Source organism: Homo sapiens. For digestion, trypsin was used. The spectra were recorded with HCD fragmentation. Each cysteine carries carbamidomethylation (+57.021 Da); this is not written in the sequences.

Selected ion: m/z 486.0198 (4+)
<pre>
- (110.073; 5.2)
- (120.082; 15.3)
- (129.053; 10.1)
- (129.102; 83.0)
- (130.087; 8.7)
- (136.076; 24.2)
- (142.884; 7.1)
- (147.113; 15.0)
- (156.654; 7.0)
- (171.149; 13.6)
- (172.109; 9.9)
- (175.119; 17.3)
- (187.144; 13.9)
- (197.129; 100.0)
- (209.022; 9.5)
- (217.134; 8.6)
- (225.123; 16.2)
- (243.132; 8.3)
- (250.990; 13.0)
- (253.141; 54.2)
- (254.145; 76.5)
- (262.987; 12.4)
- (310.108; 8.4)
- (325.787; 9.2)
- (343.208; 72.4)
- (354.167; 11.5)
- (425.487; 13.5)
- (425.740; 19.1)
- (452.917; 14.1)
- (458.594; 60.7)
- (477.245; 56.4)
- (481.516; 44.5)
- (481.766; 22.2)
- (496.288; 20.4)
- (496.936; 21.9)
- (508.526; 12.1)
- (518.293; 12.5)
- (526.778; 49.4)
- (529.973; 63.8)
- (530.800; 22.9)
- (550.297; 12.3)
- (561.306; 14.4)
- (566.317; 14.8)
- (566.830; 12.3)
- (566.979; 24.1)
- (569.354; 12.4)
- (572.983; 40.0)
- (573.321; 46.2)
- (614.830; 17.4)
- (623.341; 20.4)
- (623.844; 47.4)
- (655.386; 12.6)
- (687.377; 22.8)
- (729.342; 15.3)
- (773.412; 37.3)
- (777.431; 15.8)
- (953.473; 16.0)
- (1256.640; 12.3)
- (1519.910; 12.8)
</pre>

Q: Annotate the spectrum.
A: 136.076 = Y immonium; 172.109 = y3++; 175.119 = y1; 197.129 = a2; 225.123 = b2; 243.132 = int(LE); 343.208 = y3; 354.167 = b3; 458.594 = y12+++; 477.245 = int(KNAY); 481.516 = p-H2O++++; 481.766 = p-NH3++++; 496.288 = y13+++; 529.973 = y14+++; 530.800 = y9++; 550.297 = b5-H2O; 566.317 = y10++; 572.983 = y15+++; 573.321 = y15+++ isotope; 614.830 = y11-NH3++; 623.341 = y11++; 655.386 = y6; 687.377 = y12++

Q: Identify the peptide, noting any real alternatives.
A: (pyro)-QLETLKNAYKNSPKPAR
ID confidence: 0.99